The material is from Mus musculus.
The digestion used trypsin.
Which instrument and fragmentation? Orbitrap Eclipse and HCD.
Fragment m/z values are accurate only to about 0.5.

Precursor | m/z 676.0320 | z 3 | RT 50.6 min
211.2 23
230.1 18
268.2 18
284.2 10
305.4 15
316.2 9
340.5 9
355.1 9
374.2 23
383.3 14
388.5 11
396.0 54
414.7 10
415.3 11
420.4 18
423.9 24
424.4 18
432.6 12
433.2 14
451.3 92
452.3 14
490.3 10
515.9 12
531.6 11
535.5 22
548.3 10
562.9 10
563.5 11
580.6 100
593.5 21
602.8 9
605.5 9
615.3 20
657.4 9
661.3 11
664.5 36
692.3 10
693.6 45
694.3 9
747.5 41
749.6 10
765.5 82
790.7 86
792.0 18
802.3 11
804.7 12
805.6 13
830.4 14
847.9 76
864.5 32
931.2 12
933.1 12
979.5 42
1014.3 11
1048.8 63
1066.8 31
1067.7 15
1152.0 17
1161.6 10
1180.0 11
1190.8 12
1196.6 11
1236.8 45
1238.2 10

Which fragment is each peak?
[(396.0, "y4(2+)"), (420.4, "b1"), (451.3, "y1"), (452.3, "y1 iso1"), (490.3, "b6(2+)"), (535.5, "b2"), (563.5, "y2-17"), (580.6, "y2"), (664.5, "b3"), (693.6, "y3"), (747.5, "b4-18"), (765.5, "b4"), (790.7, "y4"), (847.9, "y5"), (864.5, "b5"), (979.5, "b6"), (1066.8, "b7"), (1067.7, "b7 iso1"), (1236.8, "b9")]

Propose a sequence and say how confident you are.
{"[TMTpro]-DDETVDSLGPLEK[TMTpro]": "confident"}